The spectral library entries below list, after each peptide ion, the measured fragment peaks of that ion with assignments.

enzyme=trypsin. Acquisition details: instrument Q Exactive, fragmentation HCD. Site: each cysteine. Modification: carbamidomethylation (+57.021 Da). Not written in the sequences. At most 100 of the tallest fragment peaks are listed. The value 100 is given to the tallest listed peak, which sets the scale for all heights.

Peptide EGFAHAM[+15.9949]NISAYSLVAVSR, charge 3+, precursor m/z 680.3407
147.113	20	?
158.092	6	y1-NH3+
159.076	12	a2+
159.092	19	?
166.098	6	?
169.061	15	b2-H2O+
169.097	6	?
171.113	13	int(VA)
173.128	40	int(IS-CO)
175.107	24	?
175.119	32	y1+
183.113	17	int(IS-H2O)
185.165	7	int(LV-CO)
187.071	15	b2+
195.088	7	?
197.129	14	?
200.139	15	?
201.123	44	int(IS)
204.134	12	?
207.113	7	?
213.160	6	int(LV)
214.118	7	?
215.139	20	?
225.043	14	?
229.118	21	?
230.080	7	?
233.165	6	?
239.094	6	?
239.114	13	?
243.134	14	?
244.093	6	?
245.124	7	y2-NH3+
262.151	15	y2+
267.149	7	?
269.125	7	?
288.119	7	?
297.119	7	?
299.061	7	?
304.129	6	?
315.130	6	?
319.161	11	?
344.146	7	?
361.219	26	y3+
380.156	17	?
398.167	18	?
413.202	13	?
432.257	88	y4+
434.188	7	?
446.260	12	?
471.220	7	?
480.223	31	?
494.247	7	?
511.214	6	?
511.252	14	?
517.771	7	?
520.220	12	?
524.224	13	b5-H2O+
526.287	6	?
527.286	6	?
528.732	19	b10-H2O++
530.265	7	?
531.325	100	y5+
535.781	13	?
536.282	15	?
541.299	6	?
542.301	15	?
545.329	6	?
596.266	14	?
613.270	6	b6+
644.409	46	y6+
654.385	22	?
655.385	35	?
689.298	7	b13-H2O++
731.440	96	y7+
742.297	14	b7-H2O+
777.379	5	?
828.517	13	?
856.342	27	b8-H2O+
870.518	7	?
874.350	29	b8+
874.505	7	?
894.505	42	y8+
899.934	28	?
955.444	6	?
965.541	39	y9+
987.437	14	b9+
1034.567	7	y10-H2O+
1052.573	68	y10+
1056.457	14	b10-H2O+
1069.552	7	?
1070.555	37	?
1071.557	75	?
1074.477	6	b10+
1127.496	15	b11-H2O+
1145.499	7	b11+
1145.631	6	?
1146.637	12	?
1166.636	11	?
1184.643	43	?
1213.534	7	?
Posterior probability: 0.99

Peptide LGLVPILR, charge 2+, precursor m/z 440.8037
69.071	3	?
70.066	2	P immonium
72.081	6	V immonium
84.045	2	?
84.081	2	?
86.093	1	?
86.097	100	L/I immonium
102.055	1	?
120.081	1	?
123.117	1	?
129.102	2	?
136.076	2	?
143.118	3	a2+
146.060	2	?
147.113	2	?
163.087	1	?
171.113	8	b2+
174.055	3	?
175.119	7	y1+
183.149	2	int(PI-CO)
185.165	5	int(LV-CO)
191.081	3	?
197.129	4	int(VP)
202.107	1	?
211.144	2	int(PI)
213.160	2	int(LV)
215.139	3	?
225.123	2	?
239.175	3	?
249.673	6	y4++
270.181	2	int(GLV)
271.176	2	y2-NH3+
284.197	11	b3+
288.203	1	y2+
320.160	1	?
355.270	2	?
481.313	3	y4-NH3+
498.340	33	y4+
597.408	10	y5+
710.492	3	y6+
767.513	12	y7+
Posterior probability: 0.99

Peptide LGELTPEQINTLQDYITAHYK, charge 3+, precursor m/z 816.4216
169.134	4	?
171.113	46	b2+
173.128	13	?
175.119	5	?
183.113	4	?
183.149	5	?
185.165	4	?
187.071	16	int(GE)
187.144	15	int(LT-CO)
197.129	18	int(LT-H2O)
198.087	4	int(NT-H2O)
199.108	16	int(TP)
199.180	4	?
201.123	11	?
214.155	4	int(QI-CO)
215.139	26	int(LT)
216.098	6	int(NT)
225.124	9	int(EL-H2O)
227.102	28	int(PE)
228.134	4	int(IN)
237.123	5	?
240.098	4	int(EQ-H2O)
242.150	9	int(QI)
243.134	18	int(EL)
244.092	8	int(QD)
244.129	5	?
254.150	9	?
258.109	9	int(EQ)
268.165	4	?
272.160	14	a3+
300.155	100	b3+
301.130	16	int(HY)
310.151	4	int(TAH)
310.176	22	y2+
326.170	4	?
328.151	5	int(TPE)
355.161	78	int(PEQ)
355.196	8	?
356.183	5	?
383.193	34	?
385.244	10	a4+
401.203	29	int(GELT)
413.240	14	b4+
429.226	4	y3-H2O+
440.250	13	?
447.235	46	y3+
456.210	11	int(TPEQ)
468.245	18	int(PEQI)
469.268	4	?
486.291	10	a5+
496.276	13	b5-H2O+
500.262	4	y4-H2O+
514.287	13	b5+
518.271	19	y4+
530.309	4	?
541.299	4	?
542.793	5	?
582.289	6	int(PEQIN)
619.320	47	y5+
629.372	5	?
665.324	11	?
673.331	4	?
683.337	15	int(PEQINT)
701.299	4	?
705.321	5	?
732.403	13	y6+
745.406	5	?
796.420	4	?
812.358	4	?
814.381	4	?
845.431	5	y14-H2O++
850.432	5	b8-H2O+
854.943	5	?
873.440	9	?
895.470	28	y7+
944.528	4	?
949.477	4	?
958.978	20	y16-NH3++
967.486	33	y16++
967.990	45	y16++ 13C
986.531	4	?
987.534	4	?
1010.497	39	y8+
1018.509	14	?
1026.450	6	?
1039.500	4	?
1066.552	4	?
1072.559	4	?
1083.577	22	?
1084.578	28	?
1121.532	15	y9-NH3+
1138.555	30	y9+
1230.655	5	?
1251.638	19	y10+
1352.695	16	y11+
1448.721	4	y12-H2O+
1449.711	14	y12-NH3+
1466.728	35	y12+
1579.811	10	y13+
1580.815	14	y13+ 13C
Posterior probability: 0.99